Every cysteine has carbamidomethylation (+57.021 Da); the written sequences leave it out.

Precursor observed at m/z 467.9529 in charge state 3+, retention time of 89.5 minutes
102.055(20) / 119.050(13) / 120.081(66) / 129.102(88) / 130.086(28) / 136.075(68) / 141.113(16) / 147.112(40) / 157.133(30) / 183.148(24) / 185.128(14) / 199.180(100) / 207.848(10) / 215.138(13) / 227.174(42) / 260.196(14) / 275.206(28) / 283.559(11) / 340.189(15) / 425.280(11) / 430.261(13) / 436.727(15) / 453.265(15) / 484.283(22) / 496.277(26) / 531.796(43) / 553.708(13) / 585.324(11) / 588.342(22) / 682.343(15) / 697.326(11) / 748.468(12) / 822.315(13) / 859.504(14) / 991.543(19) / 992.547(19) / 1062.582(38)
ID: LLLGQLQTAGLFK
Est. probability: 90%
Modified residues: none
Monoisotopic mass: 1400.8391 Da
Matched intensity: 52%
Bonds covered: 3 of 12
Protein match: Polyketide synthase (BATR1942_06405, A0ABM5LX40)
Stretches of unproven order: G4-F12
Assignments: 147.112: y1, 1062.582: y10, 531.796: y10++, 588.342: y11++, 227.174: b2, 129.102: y1-H2O, 130.086: y1-NH3, 859.504: y8-H2O, 430.261: y8-H2O++, 748.468: b7-H2O, 199.180: a2, 120.081: F immonium

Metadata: This one is from Bacillus atrophaeus ATCC 9372. The sample: strain: ATCC 9372; material: spores; extract: SDS-PAGE single band, trypsin digest. Digest: trypsin. Measured on Q Exactive HF.